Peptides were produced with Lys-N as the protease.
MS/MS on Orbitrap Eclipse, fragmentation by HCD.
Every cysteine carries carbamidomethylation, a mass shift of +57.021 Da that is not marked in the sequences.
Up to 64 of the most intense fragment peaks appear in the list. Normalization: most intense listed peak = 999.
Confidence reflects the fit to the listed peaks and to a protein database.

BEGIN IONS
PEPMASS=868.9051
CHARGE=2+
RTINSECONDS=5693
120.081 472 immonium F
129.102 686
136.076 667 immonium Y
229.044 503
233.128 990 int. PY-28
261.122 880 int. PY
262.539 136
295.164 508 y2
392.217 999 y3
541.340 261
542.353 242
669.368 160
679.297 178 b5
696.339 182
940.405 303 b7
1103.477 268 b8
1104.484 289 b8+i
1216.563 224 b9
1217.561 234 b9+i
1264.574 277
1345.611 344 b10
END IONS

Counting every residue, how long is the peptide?
The peptide is 13 residues long.

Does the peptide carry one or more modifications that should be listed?
No modification to report.

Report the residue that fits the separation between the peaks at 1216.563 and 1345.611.
The spacing comes out at 129.048. That corresponds to glutamate (E), residue mass 129.043.

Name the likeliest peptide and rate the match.
KYEEENFYLEPYL
Confidence in the match: 99%
Other contenders: nothing close

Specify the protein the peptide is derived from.
Cytochrome b-c1 complex subunit 7 (UQCRB, P14927), residues 83 to 95.